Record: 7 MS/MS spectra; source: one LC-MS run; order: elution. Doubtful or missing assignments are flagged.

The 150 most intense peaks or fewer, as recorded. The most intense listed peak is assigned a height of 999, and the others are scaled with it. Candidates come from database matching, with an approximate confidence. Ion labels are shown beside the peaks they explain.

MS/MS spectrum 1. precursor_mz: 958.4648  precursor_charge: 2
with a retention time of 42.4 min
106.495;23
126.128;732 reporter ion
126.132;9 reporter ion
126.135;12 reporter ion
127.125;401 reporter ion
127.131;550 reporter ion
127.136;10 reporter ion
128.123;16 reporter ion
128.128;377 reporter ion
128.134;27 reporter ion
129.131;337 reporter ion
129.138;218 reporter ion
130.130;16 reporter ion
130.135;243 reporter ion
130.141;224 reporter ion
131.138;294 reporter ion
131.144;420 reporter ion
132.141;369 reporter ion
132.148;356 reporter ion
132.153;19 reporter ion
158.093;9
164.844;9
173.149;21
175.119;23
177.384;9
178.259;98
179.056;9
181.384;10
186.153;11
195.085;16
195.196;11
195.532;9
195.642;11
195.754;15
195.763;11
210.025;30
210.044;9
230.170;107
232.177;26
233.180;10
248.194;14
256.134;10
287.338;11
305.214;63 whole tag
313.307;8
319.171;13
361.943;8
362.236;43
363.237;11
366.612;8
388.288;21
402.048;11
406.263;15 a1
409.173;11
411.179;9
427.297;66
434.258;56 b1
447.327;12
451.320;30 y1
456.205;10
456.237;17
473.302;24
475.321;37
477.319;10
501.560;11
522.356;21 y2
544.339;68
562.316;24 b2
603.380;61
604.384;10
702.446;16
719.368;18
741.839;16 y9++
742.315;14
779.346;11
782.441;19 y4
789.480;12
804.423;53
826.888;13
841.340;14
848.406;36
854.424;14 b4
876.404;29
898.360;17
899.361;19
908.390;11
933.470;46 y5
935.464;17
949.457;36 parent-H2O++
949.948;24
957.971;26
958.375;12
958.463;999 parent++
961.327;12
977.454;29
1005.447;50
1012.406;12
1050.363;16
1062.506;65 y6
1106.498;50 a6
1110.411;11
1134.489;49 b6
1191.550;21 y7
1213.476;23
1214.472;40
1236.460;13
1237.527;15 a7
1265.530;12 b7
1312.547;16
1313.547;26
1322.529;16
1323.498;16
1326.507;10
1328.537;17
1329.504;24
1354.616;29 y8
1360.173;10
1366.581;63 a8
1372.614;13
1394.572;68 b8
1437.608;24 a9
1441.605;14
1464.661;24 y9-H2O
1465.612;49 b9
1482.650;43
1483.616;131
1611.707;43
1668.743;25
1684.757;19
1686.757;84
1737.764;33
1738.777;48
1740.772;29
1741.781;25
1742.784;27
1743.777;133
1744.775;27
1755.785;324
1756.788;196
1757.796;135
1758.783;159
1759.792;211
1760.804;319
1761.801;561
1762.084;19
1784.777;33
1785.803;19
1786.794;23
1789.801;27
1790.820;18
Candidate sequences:
* (tmtpro)-EQYEEEMEAK(tmtpro) with a sodium ion in place of a proton (+21.982 Da) (unlocalised), toss-up, 40%
* something unlisted, toss-up, 60%

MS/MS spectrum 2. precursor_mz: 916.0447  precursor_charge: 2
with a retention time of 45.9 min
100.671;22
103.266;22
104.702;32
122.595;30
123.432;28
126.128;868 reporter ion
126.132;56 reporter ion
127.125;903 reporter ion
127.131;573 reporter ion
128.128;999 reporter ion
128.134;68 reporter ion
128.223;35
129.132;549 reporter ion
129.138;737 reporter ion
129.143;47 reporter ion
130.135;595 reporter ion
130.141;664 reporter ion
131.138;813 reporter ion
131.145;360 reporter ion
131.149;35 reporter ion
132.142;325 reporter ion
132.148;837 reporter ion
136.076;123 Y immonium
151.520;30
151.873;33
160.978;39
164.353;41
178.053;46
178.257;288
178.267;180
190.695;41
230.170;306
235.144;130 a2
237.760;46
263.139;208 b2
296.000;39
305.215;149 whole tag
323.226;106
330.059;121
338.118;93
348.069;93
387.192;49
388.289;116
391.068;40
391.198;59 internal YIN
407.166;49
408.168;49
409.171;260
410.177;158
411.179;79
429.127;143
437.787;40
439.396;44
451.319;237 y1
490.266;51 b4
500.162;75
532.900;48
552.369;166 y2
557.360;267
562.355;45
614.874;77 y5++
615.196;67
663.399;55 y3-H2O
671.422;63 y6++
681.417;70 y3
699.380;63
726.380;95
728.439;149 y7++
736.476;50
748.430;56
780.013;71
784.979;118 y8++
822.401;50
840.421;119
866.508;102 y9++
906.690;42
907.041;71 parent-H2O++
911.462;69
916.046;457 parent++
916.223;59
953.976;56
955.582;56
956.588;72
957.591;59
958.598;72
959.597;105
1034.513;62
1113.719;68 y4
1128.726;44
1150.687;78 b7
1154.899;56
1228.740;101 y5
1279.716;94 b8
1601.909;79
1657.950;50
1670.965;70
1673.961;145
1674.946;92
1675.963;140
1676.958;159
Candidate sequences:
* VYINLDK(tmtpro)ETK(tmtpro), near certain, 99%
Molecular formula: C71[13C]14H141N15[15N]4O24; Calculated monoisotopic mass: 1830.0748 Da

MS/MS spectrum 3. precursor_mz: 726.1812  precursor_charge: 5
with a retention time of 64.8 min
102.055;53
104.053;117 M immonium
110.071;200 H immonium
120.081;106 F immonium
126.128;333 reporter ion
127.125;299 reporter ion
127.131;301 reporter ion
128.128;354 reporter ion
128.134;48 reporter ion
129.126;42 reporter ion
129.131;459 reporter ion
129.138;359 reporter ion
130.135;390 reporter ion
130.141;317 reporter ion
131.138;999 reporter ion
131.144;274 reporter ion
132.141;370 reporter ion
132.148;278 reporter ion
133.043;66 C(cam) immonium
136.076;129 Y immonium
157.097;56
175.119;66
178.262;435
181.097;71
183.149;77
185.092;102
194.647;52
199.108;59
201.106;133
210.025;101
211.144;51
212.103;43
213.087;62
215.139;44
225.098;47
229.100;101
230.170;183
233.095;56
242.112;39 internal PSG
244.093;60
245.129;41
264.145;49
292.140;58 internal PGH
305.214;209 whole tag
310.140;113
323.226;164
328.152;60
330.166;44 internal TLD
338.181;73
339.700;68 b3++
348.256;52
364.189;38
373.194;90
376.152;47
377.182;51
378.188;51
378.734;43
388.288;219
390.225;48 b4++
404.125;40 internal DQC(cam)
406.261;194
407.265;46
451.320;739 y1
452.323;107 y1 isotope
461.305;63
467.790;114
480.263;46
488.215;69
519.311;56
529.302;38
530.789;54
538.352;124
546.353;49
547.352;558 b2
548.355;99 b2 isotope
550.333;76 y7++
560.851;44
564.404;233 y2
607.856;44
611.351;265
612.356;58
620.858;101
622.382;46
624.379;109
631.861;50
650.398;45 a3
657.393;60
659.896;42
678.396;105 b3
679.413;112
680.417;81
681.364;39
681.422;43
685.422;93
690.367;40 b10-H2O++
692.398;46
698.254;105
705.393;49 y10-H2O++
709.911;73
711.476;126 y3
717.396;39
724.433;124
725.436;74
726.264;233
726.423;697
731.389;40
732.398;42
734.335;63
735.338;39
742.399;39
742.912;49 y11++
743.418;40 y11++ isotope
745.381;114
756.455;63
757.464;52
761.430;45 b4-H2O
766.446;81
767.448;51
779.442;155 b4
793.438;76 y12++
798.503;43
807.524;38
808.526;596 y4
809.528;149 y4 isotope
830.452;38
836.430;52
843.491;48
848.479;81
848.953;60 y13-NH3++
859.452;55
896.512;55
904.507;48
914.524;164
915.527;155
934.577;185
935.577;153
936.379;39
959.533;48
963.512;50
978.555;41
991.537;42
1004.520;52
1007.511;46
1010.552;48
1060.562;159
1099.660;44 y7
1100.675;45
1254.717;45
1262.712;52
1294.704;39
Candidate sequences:
* NK(tmtpro)MTPSGYTLDQC(cam)IQTGVDNPGHPFIK(tmtpro), very likely, 90%
Molecular formula: C147[13C]14H254N38[15N]4O48S2; Calculated monoisotopic mass: 3625.8518 Da

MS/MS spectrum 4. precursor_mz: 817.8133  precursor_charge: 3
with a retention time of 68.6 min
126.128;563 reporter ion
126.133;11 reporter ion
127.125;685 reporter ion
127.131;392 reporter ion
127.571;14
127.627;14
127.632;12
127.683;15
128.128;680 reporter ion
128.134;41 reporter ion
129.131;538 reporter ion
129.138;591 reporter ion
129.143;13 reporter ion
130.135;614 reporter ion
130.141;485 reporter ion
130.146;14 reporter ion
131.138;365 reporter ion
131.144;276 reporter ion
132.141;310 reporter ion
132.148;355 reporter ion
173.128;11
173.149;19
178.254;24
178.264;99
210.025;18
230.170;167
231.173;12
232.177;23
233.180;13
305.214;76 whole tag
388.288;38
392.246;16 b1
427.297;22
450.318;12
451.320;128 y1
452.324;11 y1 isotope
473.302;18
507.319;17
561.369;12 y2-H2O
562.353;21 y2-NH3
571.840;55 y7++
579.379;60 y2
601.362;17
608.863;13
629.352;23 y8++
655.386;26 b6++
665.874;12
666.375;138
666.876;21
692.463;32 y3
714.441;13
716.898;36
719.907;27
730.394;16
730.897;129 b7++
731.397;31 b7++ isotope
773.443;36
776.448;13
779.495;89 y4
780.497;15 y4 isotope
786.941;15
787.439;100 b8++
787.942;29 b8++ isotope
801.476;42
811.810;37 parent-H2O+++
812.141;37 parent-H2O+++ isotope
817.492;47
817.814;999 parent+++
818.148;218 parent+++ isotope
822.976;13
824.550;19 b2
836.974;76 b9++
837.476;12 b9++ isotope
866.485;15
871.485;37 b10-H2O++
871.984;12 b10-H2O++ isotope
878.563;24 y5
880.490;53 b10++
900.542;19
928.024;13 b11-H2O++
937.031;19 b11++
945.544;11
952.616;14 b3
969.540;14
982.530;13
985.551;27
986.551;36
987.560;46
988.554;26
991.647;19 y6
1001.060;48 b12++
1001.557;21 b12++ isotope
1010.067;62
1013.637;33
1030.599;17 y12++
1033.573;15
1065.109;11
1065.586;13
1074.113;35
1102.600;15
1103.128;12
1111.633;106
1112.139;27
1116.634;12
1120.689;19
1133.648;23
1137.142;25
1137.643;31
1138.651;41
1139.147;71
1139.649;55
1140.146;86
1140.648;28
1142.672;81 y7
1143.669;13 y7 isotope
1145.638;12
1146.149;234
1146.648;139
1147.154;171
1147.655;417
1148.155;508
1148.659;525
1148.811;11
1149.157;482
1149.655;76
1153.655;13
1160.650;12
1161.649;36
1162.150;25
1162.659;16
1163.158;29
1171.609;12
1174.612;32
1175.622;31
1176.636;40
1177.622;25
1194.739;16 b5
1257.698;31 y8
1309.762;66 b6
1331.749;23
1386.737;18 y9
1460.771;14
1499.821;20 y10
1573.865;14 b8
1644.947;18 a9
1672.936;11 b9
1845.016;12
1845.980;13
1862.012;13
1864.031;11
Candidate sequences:
* (tmtpro)-SK(tmtpro)QLEDELVSLQK(tmtpro) with a sodium ion in place of a proton (+21.982 Da); the site is not settled, very likely, 90%

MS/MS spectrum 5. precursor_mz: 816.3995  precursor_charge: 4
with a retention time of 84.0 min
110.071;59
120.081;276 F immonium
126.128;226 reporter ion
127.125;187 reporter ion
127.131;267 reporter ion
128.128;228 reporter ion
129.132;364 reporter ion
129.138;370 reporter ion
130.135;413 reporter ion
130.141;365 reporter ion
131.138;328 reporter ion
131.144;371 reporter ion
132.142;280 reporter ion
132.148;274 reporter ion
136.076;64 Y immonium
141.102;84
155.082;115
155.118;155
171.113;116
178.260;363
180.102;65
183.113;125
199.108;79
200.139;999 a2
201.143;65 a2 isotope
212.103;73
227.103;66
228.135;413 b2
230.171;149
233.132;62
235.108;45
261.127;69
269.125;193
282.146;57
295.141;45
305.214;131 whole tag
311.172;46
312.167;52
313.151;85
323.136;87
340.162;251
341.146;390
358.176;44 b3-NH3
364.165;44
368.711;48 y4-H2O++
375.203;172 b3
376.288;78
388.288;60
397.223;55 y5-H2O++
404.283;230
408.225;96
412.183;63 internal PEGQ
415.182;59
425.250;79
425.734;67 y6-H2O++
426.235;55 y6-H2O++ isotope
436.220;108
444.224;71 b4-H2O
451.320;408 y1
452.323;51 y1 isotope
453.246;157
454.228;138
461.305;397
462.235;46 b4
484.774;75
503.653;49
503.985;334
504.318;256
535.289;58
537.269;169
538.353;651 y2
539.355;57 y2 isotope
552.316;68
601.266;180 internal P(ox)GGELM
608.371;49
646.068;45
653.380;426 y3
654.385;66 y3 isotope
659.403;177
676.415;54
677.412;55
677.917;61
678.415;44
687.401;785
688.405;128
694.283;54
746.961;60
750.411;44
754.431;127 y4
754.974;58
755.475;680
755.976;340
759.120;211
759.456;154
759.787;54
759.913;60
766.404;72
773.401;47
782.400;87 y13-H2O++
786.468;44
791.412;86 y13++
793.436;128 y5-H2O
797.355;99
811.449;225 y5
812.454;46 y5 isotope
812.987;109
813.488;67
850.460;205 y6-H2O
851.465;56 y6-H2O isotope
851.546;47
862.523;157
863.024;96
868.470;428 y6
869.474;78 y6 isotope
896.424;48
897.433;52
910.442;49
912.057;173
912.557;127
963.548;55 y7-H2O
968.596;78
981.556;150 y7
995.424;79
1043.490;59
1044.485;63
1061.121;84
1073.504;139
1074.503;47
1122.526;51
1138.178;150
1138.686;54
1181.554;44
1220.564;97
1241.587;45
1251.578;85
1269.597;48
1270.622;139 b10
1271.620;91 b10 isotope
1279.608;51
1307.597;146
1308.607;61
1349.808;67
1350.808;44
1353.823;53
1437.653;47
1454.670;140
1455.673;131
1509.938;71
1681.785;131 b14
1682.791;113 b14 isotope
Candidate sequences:
* NIFSFYLNRDPEGQP(ox)GGELMLGGTDSK(tmtpro), likely, 65%
* NIFSFYLNRDPEGQPGGELM(ox)LGGTDSK(tmtpro), long shot, 25%
These differ only in where the modification sits.

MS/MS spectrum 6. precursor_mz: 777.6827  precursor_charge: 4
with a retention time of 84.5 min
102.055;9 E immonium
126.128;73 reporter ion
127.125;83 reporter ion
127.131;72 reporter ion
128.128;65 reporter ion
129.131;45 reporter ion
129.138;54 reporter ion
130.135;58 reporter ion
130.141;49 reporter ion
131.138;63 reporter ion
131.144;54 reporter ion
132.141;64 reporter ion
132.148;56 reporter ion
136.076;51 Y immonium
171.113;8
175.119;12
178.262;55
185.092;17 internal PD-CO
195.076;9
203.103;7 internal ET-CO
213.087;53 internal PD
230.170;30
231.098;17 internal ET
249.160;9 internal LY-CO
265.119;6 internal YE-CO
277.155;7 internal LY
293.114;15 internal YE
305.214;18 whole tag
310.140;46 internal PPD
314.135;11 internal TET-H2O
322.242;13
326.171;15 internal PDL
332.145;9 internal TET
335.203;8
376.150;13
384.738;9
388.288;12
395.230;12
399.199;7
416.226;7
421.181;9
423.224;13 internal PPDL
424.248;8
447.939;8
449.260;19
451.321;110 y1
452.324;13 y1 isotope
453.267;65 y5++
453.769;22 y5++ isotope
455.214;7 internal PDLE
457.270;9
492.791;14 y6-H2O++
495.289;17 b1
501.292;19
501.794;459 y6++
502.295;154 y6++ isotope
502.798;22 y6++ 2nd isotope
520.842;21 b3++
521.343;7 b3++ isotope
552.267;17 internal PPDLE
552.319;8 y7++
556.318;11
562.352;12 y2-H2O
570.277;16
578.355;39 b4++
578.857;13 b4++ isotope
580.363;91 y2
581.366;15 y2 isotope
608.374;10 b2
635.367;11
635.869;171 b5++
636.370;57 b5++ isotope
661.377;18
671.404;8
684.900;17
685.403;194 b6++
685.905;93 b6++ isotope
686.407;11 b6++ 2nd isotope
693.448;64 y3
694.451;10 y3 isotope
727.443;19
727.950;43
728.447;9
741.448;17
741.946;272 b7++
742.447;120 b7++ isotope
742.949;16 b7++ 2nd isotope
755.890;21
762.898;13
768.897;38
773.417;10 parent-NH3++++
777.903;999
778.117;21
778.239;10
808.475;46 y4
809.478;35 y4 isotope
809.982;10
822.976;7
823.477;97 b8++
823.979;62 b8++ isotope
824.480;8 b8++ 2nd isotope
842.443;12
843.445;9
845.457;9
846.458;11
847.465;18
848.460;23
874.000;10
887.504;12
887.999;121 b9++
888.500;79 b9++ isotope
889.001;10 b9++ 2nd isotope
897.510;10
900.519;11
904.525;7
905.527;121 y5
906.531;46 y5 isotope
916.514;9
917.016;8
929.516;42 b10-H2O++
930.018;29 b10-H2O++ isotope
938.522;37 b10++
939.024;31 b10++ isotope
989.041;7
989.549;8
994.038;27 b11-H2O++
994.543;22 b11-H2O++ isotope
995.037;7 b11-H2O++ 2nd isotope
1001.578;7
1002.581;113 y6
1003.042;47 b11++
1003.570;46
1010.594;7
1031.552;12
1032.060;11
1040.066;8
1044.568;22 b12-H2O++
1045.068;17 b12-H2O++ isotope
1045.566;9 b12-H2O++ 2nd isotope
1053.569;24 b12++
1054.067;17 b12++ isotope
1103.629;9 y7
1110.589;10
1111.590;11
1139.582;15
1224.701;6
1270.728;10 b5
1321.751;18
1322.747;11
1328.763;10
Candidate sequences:
* (tmtpro)-W(kyn)LK(tmtpro)DDVLYETETPPDLEK(tmtpro), very likely, 90%
Molecular formula: C123[13C]21H226N24[15N]6O44; Calculated monoisotopic mass: 3106.6896 Da

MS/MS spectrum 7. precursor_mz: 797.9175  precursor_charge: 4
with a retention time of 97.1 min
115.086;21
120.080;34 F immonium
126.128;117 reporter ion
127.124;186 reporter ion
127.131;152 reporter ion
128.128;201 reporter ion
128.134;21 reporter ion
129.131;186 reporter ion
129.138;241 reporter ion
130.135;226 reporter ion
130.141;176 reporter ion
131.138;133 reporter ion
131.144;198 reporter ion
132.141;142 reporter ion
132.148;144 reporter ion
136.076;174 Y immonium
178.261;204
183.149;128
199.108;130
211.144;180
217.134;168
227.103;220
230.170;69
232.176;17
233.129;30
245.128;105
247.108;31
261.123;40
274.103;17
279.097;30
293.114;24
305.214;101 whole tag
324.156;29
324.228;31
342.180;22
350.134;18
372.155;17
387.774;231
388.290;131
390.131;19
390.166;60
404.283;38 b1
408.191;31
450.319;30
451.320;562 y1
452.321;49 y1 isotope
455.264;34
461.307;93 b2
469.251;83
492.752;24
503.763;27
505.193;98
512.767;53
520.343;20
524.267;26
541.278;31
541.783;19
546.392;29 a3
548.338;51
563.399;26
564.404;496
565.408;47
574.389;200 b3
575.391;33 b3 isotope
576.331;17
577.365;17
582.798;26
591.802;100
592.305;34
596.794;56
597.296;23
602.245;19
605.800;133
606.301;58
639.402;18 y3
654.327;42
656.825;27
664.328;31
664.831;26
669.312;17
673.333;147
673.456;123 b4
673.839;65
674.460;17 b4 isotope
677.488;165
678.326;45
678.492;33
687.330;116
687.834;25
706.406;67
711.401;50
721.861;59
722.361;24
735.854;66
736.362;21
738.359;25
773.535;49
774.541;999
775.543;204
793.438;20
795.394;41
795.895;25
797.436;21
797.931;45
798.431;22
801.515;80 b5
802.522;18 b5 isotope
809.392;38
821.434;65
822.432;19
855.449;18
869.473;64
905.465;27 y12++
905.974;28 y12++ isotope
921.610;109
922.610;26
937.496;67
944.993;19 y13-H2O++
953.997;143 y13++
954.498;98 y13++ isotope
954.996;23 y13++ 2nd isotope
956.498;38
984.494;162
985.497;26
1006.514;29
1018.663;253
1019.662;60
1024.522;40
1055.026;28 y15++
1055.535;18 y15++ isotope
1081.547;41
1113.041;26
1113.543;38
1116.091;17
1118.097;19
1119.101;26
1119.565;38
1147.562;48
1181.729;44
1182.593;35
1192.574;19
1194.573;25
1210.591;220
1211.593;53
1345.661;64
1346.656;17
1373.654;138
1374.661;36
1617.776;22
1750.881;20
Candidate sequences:
* (tmtpro)-VGLVQYN(deam)SDPTDEFFLRDFSTK(tmtpro) at M+1, very likely, 85%
* (tmtpro)-VGLVQYNSDPTDEFFLRDFSTK(tmtpro) at M+2, long shot, 5%
A deamidated peptide is hard to tell from a heavier isotope of the unmodified one.
Molecular formula: C133[13C]14H221N29[15N]4O45; Calculated monoisotopic mass: 3186.6370 Da

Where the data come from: Organism: Mus musculus. The sample: material: heart. The protease used was trypsin. The peptide ions were fragmented by HCD; the mass spectrometer was Orbitrap Fusion Lumos.